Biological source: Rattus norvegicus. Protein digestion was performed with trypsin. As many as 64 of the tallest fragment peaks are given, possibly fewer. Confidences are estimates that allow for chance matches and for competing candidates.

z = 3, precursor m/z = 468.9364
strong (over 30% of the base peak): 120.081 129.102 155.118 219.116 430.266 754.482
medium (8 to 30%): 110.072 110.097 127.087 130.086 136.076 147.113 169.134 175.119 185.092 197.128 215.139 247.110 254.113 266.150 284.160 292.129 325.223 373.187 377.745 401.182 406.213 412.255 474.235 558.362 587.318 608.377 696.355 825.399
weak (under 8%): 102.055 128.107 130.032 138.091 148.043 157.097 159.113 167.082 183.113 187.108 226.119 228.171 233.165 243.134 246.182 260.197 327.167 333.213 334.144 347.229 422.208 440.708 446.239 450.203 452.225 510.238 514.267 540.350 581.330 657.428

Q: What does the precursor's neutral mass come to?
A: The expression (m/z − 1.00728) × 3 evaluates to 1403.787 Da.

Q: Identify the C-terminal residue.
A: Lysine, symbol K.

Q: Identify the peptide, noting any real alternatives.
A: M(ox)VSGFIPVKPSVK - almost certain, 99%

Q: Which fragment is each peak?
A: immonium F (120.081) | y1-H2O (129.102) | y1-NH3 (130.086) | y1 (147.113) | internal-PS-CO (157.097) | internal-VS-CO (159.113) | internal-PS-H2O (167.082) | internal-PV-CO (169.134) | b2-CH4SO (183.113) | internal-PS (185.092) | internal-VS (187.108) | internal-PV (197.128) | a2 (219.116) | y2-H2O (228.171) | y2 (246.182) | b2 (247.110) | internal-PSV-H2O (266.150) | internal-PSV (284.160) | internal-SGF (292.129) | internal-PVK (325.223) | b4-CH4SO (327.167) | y3 (333.213) | b3 (334.144) | y7^2 (377.745) | y4-H2O (412.255) | y4 (430.266) | b5-CH4SO (474.235) | y5-H2O (540.350) | y5 (558.362) | b6-CH4SO (587.318) | internal-PVKPSV (608.377) | y6 (657.428) | y7 (754.482)

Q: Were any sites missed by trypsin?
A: Zero.

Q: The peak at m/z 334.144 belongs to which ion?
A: It is b3 at m/z 334.144: the first 3 residues (MVS), charge 1+.

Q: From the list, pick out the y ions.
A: y1, y2, y3, y4, y5, y6 and y7.

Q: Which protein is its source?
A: Alpha-1-macroglobulin (A1m, Q63041), residues 1409 to 1421; it is shared, with other genes numbering 1.